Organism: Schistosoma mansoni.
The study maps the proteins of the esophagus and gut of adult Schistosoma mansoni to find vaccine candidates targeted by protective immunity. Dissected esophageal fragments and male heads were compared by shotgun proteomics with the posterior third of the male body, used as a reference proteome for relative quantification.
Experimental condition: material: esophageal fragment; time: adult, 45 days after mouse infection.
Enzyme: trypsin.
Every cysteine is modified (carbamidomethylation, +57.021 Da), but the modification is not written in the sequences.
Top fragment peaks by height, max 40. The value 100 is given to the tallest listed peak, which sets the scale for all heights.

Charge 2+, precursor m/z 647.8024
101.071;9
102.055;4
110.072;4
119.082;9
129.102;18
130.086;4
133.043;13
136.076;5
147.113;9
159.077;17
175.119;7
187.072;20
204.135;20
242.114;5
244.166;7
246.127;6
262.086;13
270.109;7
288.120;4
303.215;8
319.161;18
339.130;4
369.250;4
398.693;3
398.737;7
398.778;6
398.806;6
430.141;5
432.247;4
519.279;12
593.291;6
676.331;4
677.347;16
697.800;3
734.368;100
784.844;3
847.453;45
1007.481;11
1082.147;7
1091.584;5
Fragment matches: 129.102 [y1-18] | 130.086 [y1-17] | 133.043 [immonium C(cam)] | 147.113 [y1] | 159.077 [a2] | 187.072 [b2] | 204.135 [y2] | 262.086 [int(TC)] | 270.109 [b3-18] | 288.120 [b3] | 319.161 [y3] | 430.141 [b4-18] | 432.247 [y4] | 519.279 [y5] | 677.347 [y7] | 734.368 [y8] | 847.453 [y9] | 1007.481 [y10]
Candidate: DATCLGSASLDGK
Match probability: 99%
PTMs: only the fixed ones; Monoisotopic mass: 1293.5871 Da; Error: +2.4 ppm; Explained intensity: 74%; Measured neutral mass: 1293.590 Da; Order taken from the database: D1-A2, S7-A8